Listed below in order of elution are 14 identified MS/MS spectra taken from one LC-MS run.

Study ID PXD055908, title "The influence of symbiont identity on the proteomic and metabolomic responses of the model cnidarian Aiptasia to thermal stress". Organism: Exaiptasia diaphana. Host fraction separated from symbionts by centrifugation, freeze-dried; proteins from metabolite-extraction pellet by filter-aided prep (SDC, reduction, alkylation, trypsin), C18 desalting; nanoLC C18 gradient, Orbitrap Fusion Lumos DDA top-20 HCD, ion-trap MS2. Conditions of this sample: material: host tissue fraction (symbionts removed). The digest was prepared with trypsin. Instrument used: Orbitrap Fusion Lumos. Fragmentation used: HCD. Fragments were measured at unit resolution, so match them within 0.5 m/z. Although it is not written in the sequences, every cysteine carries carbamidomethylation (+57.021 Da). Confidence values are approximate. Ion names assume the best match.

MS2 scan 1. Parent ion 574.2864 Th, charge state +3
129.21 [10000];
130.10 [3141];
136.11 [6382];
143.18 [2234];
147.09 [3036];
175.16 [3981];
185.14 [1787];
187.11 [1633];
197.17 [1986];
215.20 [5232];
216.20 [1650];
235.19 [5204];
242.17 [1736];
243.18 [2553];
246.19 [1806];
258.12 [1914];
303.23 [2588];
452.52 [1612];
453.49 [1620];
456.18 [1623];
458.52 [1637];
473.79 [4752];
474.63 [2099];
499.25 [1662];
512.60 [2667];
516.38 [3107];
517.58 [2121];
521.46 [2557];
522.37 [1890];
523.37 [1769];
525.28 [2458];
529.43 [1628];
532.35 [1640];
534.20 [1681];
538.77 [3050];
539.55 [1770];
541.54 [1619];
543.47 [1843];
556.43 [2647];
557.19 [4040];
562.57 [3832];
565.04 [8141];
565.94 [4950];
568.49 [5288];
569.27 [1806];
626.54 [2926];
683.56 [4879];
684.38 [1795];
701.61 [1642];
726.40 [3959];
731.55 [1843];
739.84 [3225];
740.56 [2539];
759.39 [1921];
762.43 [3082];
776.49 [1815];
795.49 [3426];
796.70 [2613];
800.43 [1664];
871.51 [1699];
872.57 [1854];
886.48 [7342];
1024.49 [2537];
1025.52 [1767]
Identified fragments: parent-H2O³⁺ = 568.49, a2 = 215.20, y11²⁺ = 683.56, y1 = 175.16, y9²⁺ = 562.57, y6 = 795.49, y12²⁺ = 739.84, b13³⁺ = 516.38, y10²⁺ = 626.54, y8²⁺ = 512.60, y2 = 303.23, b2 = 243.18, y8 = 1024.49, y8+i = 1025.52, y11³⁺ = 456.18
Suggested sequence: EIINKVTQGCCDKR (prob. 99%)
Bonds covered: 8 of 13; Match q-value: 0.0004

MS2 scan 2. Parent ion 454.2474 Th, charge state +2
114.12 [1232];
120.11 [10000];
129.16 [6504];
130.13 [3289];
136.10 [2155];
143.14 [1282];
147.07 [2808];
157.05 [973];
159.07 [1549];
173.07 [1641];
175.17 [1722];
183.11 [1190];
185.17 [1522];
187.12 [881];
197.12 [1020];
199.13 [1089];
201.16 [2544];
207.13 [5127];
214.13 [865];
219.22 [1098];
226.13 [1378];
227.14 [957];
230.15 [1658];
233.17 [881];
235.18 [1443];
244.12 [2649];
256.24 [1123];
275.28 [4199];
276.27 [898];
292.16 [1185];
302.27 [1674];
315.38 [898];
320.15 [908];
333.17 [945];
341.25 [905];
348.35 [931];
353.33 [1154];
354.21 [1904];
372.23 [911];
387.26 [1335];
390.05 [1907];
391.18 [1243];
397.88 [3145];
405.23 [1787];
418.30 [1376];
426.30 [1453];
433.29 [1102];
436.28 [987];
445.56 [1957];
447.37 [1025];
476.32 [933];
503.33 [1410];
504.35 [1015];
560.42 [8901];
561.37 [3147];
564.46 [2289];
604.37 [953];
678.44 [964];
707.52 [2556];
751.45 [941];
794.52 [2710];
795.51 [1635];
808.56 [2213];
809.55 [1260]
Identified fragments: Imm-F = 120.11, y5 = 560.42, y1-H2O = 129.16, y2 = 275.28, y5+i = 561.37, y7²⁺ = 397.88, y1 = 147.07, y7 = 794.52, y6 = 707.52, b2 = 201.16, parent-H2O²⁺ = 445.56, b4 = 405.23, a2 = 173.07, y7+i = 795.51, y4 = 503.33, b4-H2O = 387.26, b1 = 114.12, b2-H2O = 183.11, b3 = 348.35, a3 = 320.15
Suggested sequence: (+42.01)-ASFGLDKK (prob. 99%)
Bonds covered: 6 of 7; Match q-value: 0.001

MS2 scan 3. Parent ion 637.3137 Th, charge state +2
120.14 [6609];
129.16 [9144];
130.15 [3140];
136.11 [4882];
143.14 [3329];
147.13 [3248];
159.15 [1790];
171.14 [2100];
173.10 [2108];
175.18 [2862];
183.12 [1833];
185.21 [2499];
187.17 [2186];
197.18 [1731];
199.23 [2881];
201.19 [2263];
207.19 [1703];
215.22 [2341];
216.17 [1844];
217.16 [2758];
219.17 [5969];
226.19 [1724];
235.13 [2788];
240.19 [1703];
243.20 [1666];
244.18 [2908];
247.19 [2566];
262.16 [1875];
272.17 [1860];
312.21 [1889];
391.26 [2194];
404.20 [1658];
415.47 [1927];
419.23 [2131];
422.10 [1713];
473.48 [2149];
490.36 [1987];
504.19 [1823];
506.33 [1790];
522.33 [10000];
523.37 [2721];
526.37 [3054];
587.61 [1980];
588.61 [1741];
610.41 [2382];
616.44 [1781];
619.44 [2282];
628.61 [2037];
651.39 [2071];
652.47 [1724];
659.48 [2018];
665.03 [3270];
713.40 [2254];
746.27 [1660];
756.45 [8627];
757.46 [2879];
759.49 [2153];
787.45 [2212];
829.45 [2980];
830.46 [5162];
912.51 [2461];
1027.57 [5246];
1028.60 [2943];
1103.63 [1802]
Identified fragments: y4 = 522.33, y1-H2O = 129.16, y6 = 756.45, Imm-F = 120.14, a2 = 219.17, y9 = 1027.57, Imm-Y = 136.11, y1 = 147.13, y9+i = 1028.60, y2-H2O = 244.18, y6+i = 757.46, y4+i = 523.37, b2 = 247.19, y8 = 912.51, a4 = 391.26, b4 = 419.23, parent-H2O²⁺ = 628.61, y5 = 659.48, a5 = 490.36, y2 = 262.16
Suggested sequence: VFDGVPHPYDK (prob. 99%)
Bonds covered: 8 of 10; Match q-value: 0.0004; Protein match: Large ribosomal subunit protein uL13 (A0A913XGM1)

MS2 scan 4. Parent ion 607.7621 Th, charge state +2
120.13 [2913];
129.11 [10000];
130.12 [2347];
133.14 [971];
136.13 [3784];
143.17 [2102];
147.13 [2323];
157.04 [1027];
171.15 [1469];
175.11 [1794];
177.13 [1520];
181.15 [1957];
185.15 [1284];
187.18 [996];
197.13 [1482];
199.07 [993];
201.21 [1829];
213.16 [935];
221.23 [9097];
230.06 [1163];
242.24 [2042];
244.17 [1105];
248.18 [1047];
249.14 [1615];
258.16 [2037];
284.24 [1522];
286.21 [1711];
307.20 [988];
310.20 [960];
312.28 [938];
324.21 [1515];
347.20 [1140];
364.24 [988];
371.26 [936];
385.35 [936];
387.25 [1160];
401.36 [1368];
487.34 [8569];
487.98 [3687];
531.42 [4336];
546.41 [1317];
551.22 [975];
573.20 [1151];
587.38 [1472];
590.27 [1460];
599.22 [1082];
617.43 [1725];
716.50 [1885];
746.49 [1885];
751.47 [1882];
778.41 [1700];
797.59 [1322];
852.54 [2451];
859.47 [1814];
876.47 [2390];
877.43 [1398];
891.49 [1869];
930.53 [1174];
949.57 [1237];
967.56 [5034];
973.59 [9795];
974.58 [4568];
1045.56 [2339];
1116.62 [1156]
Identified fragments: y1-H2O = 129.11, y1 = 147.13, y7 = 891.49, y6 = 778.41, b2 = 324.21, y2 = 307.20, y4 or b4 = 551.22
Suggested sequence: YCINIDECK (prob. 90%)
Bonds covered: 4 of 8; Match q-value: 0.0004; Protein match: EGF-like domain-containing protein (A0A913XTW7)

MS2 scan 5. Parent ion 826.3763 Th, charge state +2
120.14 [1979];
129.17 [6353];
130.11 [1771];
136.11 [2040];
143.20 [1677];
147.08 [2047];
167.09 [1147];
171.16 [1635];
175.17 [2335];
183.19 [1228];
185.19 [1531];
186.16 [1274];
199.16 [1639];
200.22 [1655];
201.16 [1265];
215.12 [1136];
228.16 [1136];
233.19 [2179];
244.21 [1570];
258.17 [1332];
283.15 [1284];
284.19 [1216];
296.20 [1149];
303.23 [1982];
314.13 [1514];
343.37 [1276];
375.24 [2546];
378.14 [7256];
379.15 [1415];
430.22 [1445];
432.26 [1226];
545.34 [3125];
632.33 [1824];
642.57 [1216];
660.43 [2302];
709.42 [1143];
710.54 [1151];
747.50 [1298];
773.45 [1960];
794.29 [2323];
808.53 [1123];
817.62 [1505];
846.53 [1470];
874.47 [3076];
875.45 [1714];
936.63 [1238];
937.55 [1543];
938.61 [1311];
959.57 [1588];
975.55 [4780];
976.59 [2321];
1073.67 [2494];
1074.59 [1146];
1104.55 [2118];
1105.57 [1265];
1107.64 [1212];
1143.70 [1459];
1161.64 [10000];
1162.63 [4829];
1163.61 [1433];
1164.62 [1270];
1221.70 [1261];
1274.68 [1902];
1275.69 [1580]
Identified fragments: y10 = 1161.64, b3 = 378.14, y10+i = 1162.63, y8 = 975.55, y4 = 545.34, y7 = 874.47, y1 = 175.17, y8+i = 976.59, y5 = 660.43, y9 = 1104.55, y2 = 303.23, y6 = 773.45, y11 = 1274.68, y7+i = 875.45, y11+i = 1275.69, parent-H2O²⁺ = 817.62, b3+i = 379.15, y9+i = 1105.57, y3 = 432.26
Suggested sequence: DDM(+15.99)IGETTIDLEQR (prob. 99%)
Bonds covered: 11 of 13; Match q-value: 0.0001; Protein match: C2 domain-containing protein (A0A913YG55)

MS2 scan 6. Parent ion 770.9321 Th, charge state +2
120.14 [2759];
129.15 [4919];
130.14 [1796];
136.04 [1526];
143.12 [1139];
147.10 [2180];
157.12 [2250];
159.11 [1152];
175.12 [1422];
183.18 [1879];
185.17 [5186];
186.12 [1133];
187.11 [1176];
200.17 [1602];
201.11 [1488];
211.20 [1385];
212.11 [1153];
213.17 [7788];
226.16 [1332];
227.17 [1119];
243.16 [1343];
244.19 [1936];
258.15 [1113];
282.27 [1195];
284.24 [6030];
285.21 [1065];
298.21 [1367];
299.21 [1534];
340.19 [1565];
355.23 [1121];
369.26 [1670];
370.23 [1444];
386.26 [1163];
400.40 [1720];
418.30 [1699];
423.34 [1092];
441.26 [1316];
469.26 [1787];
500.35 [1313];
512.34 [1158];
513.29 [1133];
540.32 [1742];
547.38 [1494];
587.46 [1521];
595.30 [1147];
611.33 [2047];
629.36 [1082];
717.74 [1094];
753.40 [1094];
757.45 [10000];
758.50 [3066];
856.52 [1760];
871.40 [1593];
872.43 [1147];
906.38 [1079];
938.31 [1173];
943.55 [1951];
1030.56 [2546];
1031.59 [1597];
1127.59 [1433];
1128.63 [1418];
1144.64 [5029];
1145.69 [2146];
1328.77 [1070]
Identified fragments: y7 = 757.45, b2 = 213.17, b3 = 284.24, a2 = 185.17, y11 = 1144.64, y1-H2O = 129.15, y7+i = 758.50, y10 = 1030.56, y1 = 147.10, y11+i = 1145.69, y9 = 943.55, y8 = 856.52, y4 = 418.30, a4 = 369.26, y2-H2O = 200.17, y10+i = 1031.59, y5 = 547.38, y11-NH3 = 1127.59, y12²⁺ = 629.36, y13 = 1328.77
Suggested sequence: VLAINSSVPLEEAAK (prob. 99%)
Bonds covered: 10 of 14; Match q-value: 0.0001; Protein match: 6-phosphogluconolactonase (A0A913XAI3)

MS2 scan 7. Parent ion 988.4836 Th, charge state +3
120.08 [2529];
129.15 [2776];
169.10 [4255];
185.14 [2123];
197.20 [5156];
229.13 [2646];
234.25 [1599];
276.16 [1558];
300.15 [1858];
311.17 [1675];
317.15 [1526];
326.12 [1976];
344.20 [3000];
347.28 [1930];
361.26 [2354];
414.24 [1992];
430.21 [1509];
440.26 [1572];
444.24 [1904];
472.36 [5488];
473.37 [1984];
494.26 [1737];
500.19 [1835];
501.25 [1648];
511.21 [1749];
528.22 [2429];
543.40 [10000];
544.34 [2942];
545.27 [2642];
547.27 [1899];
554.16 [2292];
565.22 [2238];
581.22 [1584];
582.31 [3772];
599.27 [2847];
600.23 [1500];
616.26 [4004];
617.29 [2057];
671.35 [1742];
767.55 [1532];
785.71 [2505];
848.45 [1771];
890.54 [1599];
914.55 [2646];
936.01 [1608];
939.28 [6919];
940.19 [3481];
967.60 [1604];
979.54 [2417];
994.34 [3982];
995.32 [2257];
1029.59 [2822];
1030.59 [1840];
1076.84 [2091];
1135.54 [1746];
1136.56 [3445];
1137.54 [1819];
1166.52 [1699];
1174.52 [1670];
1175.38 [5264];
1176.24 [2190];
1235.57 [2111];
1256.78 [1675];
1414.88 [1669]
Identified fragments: y5 = 543.40, y17²⁺ = 939.28, y13³⁺ = 472.36, b6 = 616.26, y5+i = 544.34, b6-NH3 = 599.27, y9 = 1029.59, y1-H2O = 129.15, y8 = 914.55, Imm-F = 120.08, b5-NH3 = 528.22, b2-H2O = 185.14, y19²⁺ = 1076.84, b6+i = 617.29, b4-NH3 = 414.24, y3 = 347.28, b3-NH3 = 300.15, y9+i = 1030.59, y6 = 671.35, b11-H2O = 1166.52, y11 = 1256.78, y21²⁺ = 1174.52, y13 = 1414.88, y2 = 234.25, y16²⁺ = 890.54, y7-H2O = 767.55, b3 = 317.15, b6-NH3+i = 600.23
Suggested sequence: DSNNNAPVFQPTTYSANIDENKPVLSK (prob. 99%)
Bonds covered: 13 of 26; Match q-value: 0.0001; Protein match: Uncharacterized protein (A0A913X7I8)

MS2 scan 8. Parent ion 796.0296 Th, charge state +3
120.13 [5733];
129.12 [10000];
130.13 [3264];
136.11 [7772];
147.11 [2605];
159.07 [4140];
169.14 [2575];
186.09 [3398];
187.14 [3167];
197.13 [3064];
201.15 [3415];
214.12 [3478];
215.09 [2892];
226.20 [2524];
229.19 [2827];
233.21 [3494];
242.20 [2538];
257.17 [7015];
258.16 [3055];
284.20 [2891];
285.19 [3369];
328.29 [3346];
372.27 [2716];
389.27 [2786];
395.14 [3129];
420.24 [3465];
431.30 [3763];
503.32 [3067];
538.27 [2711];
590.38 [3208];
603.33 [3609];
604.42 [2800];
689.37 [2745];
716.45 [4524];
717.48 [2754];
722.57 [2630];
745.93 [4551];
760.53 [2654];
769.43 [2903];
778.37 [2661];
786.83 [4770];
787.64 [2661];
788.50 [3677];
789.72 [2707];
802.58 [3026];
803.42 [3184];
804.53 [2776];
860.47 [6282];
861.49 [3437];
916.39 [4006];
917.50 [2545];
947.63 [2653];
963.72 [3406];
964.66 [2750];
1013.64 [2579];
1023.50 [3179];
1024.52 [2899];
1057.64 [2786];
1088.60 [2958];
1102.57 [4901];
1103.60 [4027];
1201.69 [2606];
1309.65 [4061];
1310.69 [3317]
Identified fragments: b2 = 129.12, Imm-Y = 136.11, b3 = 257.17, y8 = 860.47, Imm-F = 120.13, y6 = 716.45, y12 = 1309.65, y3 = 431.30, y5 = 603.33, y8+i = 861.49, y12+i = 1310.69, y7 = 803.42, y9 = 1023.50, y14²⁺ = 769.43, y2 = 284.20, a3 = 229.19, y6+i = 717.48, y14-H2O²⁺ = 760.53, y1 = 147.11
Suggested sequence: AGQVACYVDLGNDYGSIGDFHK (prob. 99%)
Bonds covered: 12 of 21; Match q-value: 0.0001; Protein match: CHAT domain-containing protein (A0A913YQP9)

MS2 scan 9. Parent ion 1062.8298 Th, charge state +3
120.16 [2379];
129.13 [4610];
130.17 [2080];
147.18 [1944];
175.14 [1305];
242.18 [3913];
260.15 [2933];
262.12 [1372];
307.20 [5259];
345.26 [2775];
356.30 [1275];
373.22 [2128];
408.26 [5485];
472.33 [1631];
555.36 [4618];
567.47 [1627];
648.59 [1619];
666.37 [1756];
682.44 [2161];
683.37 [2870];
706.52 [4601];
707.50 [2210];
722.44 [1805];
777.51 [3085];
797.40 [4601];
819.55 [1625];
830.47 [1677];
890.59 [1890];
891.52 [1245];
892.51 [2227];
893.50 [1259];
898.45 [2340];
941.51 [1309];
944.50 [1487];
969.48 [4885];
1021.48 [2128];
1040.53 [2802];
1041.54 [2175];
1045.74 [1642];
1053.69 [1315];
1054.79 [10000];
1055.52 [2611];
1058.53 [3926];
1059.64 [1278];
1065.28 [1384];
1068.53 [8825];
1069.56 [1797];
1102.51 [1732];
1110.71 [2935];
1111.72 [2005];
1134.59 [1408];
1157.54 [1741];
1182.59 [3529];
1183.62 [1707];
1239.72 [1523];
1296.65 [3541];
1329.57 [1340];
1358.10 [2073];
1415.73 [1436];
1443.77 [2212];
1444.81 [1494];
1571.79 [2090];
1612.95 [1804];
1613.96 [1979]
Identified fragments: y1-H2O = 129.13, b2 = 242.18, y7 = 777.51, Imm-F = 120.16, y8 = 892.51, y9 = 1021.48, y1 = 147.18, y24³⁺ = 944.50, y10 = 1134.59, b3 = 356.30, y8+i = 893.50
Suggested sequence: LKNLEADYDTLQENFEELEDGKADMQK (prob. 90%)
Bonds covered: 7 of 26; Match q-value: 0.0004

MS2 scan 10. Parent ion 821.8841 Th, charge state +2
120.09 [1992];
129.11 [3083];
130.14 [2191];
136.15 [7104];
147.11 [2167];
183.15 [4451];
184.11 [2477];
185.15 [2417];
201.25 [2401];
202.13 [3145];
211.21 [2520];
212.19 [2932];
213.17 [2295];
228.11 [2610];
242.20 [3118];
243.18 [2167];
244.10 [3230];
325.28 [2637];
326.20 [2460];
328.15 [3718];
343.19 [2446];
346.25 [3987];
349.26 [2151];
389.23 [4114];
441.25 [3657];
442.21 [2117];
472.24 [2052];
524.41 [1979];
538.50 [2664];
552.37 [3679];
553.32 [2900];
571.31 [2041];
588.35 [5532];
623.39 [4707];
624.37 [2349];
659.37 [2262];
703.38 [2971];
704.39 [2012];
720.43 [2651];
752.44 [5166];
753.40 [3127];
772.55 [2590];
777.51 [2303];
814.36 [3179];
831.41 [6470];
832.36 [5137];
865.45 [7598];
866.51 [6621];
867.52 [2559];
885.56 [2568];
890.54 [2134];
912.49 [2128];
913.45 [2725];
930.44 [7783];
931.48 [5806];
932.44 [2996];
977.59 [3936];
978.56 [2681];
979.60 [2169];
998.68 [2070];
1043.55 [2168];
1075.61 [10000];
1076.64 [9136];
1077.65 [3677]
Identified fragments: Imm-Y = 136.15, y7²⁺ = 389.23, y9 = 977.59, y1-H2O = 129.11, y9+i = 978.56, y7 = 777.51, y1 = 147.11, y3 = 349.26, y8 = 890.54
Suggested sequence: DDYSNASLSDILAMK (prob. 90%)
Bonds covered: 5 of 14; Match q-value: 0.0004; Protein match: Uncharacterized protein (A0A913WUE9)

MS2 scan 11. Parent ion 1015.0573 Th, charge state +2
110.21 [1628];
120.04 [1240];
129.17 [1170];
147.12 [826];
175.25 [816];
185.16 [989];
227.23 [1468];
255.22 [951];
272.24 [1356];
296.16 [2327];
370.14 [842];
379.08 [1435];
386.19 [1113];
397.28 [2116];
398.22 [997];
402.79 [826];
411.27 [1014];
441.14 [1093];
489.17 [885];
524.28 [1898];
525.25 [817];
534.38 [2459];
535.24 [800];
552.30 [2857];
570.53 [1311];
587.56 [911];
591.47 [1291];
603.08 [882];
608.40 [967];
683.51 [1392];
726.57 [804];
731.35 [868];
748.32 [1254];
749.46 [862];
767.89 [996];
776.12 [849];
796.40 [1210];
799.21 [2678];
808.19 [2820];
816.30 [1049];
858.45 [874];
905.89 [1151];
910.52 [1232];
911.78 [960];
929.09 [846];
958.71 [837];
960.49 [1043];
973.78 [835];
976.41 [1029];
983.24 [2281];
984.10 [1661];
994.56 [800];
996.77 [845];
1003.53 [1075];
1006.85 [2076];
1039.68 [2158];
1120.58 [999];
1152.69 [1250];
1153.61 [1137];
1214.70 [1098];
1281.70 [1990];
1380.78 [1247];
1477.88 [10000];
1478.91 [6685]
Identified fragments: y13 = 1477.88, y13+i = 1478.91, b5 = 552.30, y14²⁺ = 808.19, b5-H2O = 534.38, b3-H2O = 296.16, y9 = 1039.68, b4-H2O = 397.28, y11 = 1281.70, a5 = 524.28, Imm-H = 110.21, b2 = 227.23, y6 = 683.51, y2 = 272.24, y5 = 570.53, b7 = 748.32, y10 = 1152.69, y12 = 1380.78, y8 = 910.52, y7 = 796.40, y10+i = 1153.61, y3 = 386.19, y2-NH3 = 255.22, y15²⁺ = 858.45, y17²⁺ = 958.71, y1 = 175.25, b5-H2O+i = 535.24
Suggested sequence: (+42.01)-ALSTHPVEIENLLALNPR (prob. 99%)
Bonds covered: 16 of 17; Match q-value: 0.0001; Protein match: Dihydropyrimidine dehydrogenase [NADP(+)] (A0A913X1L1)

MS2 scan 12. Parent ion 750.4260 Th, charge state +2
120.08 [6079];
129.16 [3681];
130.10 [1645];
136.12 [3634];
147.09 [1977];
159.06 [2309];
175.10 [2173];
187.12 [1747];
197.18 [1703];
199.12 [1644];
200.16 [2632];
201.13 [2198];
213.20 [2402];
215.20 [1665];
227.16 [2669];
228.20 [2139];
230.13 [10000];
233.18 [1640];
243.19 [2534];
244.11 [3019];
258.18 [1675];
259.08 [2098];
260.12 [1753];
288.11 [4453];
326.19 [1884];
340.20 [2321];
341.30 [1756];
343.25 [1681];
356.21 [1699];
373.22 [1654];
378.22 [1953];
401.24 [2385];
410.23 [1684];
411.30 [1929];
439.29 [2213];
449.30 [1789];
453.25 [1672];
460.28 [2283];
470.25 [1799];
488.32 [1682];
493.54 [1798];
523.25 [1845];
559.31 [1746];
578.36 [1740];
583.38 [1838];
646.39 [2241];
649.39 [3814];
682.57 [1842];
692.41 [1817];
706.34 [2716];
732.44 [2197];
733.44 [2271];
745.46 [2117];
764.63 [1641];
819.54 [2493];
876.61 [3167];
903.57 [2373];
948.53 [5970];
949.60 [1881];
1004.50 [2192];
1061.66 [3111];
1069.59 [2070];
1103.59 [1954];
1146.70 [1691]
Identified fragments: Imm-F = 120.08, y8 = 948.53, y9 = 1061.66, y6 = 706.34, y7 = 819.54, y4 = 460.28, b4 = 439.29, y1 = 175.10, a4 = 411.30, b3 = 326.19, y8+i = 949.60, y5 = 559.31, b2 = 197.18, y7²⁺ = 410.23, y2-H2O = 258.18
Suggested sequence: VPELIEIFVPSTR (prob. 98%)
Bonds covered: 9 of 12; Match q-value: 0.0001; Protein match: AP-1 complex subunit gamma (A0A913YN27)

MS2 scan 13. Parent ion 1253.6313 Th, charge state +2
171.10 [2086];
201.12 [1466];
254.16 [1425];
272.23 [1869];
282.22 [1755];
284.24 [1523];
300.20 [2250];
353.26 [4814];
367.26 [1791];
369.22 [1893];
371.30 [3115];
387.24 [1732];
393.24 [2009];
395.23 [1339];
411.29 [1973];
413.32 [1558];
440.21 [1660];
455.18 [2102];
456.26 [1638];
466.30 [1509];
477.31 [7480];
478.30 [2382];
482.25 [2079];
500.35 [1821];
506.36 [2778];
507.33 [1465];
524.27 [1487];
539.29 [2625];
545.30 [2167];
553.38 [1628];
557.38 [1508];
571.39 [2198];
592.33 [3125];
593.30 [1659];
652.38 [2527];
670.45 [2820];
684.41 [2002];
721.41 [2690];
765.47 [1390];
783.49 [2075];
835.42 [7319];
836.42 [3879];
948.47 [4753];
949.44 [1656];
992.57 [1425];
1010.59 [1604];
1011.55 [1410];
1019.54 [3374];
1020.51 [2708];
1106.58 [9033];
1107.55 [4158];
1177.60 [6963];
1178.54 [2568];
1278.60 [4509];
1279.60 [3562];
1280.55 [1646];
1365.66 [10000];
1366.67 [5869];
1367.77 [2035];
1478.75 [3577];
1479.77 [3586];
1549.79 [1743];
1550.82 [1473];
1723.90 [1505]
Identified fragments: y13 = 1365.66, y10 = 1106.58, y4 = 477.31, y7 = 835.42, y11 = 1177.60, y13+i = 1366.67, b4-H2O = 353.26, y8 = 948.47, y12 = 1278.60, y10+i = 1107.55, y7+i = 836.42, y14+i = 1479.77, y14 = 1478.75, y12+i = 1279.60, y9 = 1019.54, y5 = 592.33, b4 = 371.30, b7 = 670.45, y9+i = 1020.51, y6 = 721.41, y11+i = 1178.54, b7-H2O = 652.38, y4+i = 478.30, b2 = 171.10, b8 = 783.49, y2-NH3 = 272.23, y15 = 1549.79, y8+i = 949.44, b11-H2O = 1010.59, b3 = 284.24, b5-H2O = 466.30, y17 = 1723.90, y15+i = 1550.82, b8-H2O = 765.47
Suggested sequence: VALSLGELSSALSTASAINEDSTNR (prob. 99%)
Bonds covered: 17 of 24; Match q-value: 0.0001; Protein match: PX domain-containing protein (A0A913XGQ7)

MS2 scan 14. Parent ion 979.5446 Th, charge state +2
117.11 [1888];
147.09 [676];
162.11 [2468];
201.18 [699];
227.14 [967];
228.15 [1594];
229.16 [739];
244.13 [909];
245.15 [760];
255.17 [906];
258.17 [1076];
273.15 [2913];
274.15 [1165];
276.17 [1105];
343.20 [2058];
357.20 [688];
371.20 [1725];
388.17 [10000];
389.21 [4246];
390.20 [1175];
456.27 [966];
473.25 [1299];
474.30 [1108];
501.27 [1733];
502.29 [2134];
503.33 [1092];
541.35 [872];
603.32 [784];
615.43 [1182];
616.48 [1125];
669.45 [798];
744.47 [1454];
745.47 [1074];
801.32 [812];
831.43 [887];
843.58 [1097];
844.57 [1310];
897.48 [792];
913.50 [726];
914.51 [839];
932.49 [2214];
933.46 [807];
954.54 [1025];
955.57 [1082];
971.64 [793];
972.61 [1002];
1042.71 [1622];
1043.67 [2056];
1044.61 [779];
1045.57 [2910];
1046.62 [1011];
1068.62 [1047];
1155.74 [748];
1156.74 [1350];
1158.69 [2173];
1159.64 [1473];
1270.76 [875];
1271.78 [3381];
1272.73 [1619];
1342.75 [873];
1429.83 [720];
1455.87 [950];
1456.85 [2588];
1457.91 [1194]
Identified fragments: y11 = 1271.78, y9 = 1045.57, a15 = 1456.85, y8 = 932.49, y10 = 1158.69, a4 = 343.20, a6 = 501.27, b4 = 371.20, y11+i = 1272.73, y10+i = 1159.64, y4 = 474.30, y9+i = 1046.62, y4-H2O = 456.27, y7 = 831.43, y12 = 1342.75, y8-H2O = 914.51, y8+i = 933.46, b8-H2O = 669.45, y5 = 603.32, b10 = 913.50, y13 = 1429.83
Suggested sequence: GILSGTSALLLTLDEAEVR (prob. 99%)
Bonds covered: 10 of 18; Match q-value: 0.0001; Protein match: Vinculin (A0A913WQC0)